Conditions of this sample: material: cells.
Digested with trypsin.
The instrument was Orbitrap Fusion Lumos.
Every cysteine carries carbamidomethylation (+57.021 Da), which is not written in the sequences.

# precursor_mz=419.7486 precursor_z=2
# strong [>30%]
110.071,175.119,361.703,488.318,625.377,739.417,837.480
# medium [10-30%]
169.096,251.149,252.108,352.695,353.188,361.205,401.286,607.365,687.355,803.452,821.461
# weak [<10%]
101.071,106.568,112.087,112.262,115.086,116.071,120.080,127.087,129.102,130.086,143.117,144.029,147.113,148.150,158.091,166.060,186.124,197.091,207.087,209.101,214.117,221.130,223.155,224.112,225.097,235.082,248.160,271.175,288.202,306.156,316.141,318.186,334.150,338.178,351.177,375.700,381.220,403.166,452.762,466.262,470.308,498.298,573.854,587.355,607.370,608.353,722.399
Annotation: 110.071 = immonium H | 112.087 = immonium R-NH3 | 158.091 = y_1-NH3 | 175.119 = y_1 | 186.124 = a_2 | 197.091 = b_2-NH3 | 207.087 = internal HS-H2O | 214.117 = b_2 | 224.112 = internal NH-CO | 225.097 = internal HS | 252.108 = internal NH | 271.175 = y_2-NH3 | 288.202 = y_2 | 334.150 = b_3-NH3 | 351.177 = b_3 | 361.205 = y_6-H2O^2 | 361.703 = y_6-NH3^2 | 401.286 = y_3 | 470.308 = y_4-H2O | 488.318 = y_4 | 607.365 = y_5-H2O | 608.353 = y_5-NH3 | 625.377 = y_5 | 722.399 = y_6-NH3 | 739.417 = y_6
Top candidate: VNHSLLR 0.99
Chemical formula: C36H63N13O10
Monoisotopic mass: 837.4821 Da
Intensity explained: 64%
Cleavages seen: 6 of 6